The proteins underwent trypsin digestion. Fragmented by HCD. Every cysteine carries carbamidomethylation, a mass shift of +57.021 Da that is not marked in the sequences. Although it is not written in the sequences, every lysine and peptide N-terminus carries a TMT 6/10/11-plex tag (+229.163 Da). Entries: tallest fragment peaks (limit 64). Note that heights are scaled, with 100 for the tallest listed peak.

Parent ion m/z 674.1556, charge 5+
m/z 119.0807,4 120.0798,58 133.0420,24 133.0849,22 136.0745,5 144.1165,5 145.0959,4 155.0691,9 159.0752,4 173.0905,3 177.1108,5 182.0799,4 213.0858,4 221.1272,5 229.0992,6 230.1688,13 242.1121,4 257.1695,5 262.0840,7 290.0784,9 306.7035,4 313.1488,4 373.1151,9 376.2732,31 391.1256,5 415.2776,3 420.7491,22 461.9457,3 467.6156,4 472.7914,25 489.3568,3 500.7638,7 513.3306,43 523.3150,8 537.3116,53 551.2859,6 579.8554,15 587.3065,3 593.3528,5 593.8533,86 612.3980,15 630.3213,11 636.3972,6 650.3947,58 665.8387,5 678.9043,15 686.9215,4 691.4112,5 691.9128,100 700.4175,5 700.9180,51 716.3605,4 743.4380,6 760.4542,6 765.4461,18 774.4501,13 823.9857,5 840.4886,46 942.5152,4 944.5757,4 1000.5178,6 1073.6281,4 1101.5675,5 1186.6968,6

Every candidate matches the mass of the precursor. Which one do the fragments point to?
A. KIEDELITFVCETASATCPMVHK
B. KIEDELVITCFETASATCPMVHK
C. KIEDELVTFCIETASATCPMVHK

The answer is A. Count of matched b and y ions: 25 for A, 22 for B and 22 for C.

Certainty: high, 99%
Fragment matches:
| m/z | ion |
|---|---|
| 376.2732 | y1 |
| 513.3306 | y2 |
| 257.1695 | y2^2 |
| 612.3980 | y3 |
| 306.7035 | y3^2 |
| 743.4380 | y4 |
| 840.4886 | y5 |
| 420.7491 | y5^2 |
| 1000.5178 | y6 |
| 500.7638 | y6^2 |
| 1101.5675 | y7 |
| 551.2859 | y7^2 |
| 630.3213 | y9^2 |
| 665.8387 | y10^2 |
| 716.3605 | y11^2 |
| 415.2776 | b3^2 |
| 944.5757 | b4 |
| 472.7914 | b4^2 |
| 537.3116 | b5^2 |
| 1186.6968 | b6 |
| 593.8533 | b6^2 |
| 650.3947 | b7^2 |
| 700.9180 | b8^2 |
| 774.4501 | b9^2 |
| 823.9857 | b10^2 |
| 691.9128 | b8-H2O^2 |
| 765.4461 | b9-H2O^2 |
| 145.0959 | int TA-CO |
| 159.0752 | int AS |
| 173.0905 | int TA |
| 229.0992 | int PM |
| 262.0840 | int TC |
| 290.0784 | int CE |
| 373.1151 | int CET-H2O |
| 391.1256 | int CET |
| 120.0798 | Imm-F |
| 133.0420 | Imm-C(cam) |
| 230.1688 | intact tag |